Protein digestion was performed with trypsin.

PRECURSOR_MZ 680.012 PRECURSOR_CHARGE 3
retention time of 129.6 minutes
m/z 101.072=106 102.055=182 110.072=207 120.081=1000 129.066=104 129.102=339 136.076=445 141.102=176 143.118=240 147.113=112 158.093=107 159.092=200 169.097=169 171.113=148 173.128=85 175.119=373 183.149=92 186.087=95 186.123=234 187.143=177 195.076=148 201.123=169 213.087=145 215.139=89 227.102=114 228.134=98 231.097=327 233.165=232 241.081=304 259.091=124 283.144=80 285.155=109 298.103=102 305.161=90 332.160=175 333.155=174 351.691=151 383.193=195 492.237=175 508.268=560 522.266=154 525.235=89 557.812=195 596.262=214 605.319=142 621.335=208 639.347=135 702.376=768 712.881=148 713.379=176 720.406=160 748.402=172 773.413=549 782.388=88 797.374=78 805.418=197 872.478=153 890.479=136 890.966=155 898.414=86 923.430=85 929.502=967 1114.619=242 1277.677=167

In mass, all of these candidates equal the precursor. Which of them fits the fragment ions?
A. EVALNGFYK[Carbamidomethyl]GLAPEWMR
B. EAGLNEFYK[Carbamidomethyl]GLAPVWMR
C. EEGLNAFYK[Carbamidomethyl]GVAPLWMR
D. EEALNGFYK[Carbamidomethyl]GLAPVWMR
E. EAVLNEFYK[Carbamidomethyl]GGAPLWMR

It is C, EEGLNAFYK[Carbamidomethyl]GVAPLWMR. Matching the b and y ions to the spectrum gives 2 for A, 10 for B, 17 for C, 11 for D and 6 for E.

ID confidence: 90%
Identified fragments: 102.055 = a(1), 120.081 = imm. F, 136.076 = imm. Y, 141.102 = int AP-CO, 143.118 = int GL-CO, 158.093 = y(1)-NH3, 159.092 = imm. W, 169.097 = int AP, 171.113 = int GL, 175.119 = y(1), 186.087 = int NA, 228.134 = int LN, 231.097 = a(2), 241.081 = b(2)-H2O, 259.091 = b(2), 285.155 = int GLN, 298.103 = b(3)-H2O, 333.155 = int NAF, 351.691 = y(5)^2, 492.237 = y(3), 525.235 = b(5)-H2O, 557.812 = y(9)^2, 596.262 = b(6)-H2O, 605.319 = y(4), 639.347 = y(10)^2, 702.376 = y(5), 712.881 = y(11)^2, 713.379 = y(11)^2 13C, 748.402 = y(12)^2, 773.413 = y(6), 805.418 = y(13)^2, 872.478 = y(7), 890.479 = y(15)^2, 929.502 = y(8), 1114.619 = y(9), 1277.677 = y(10)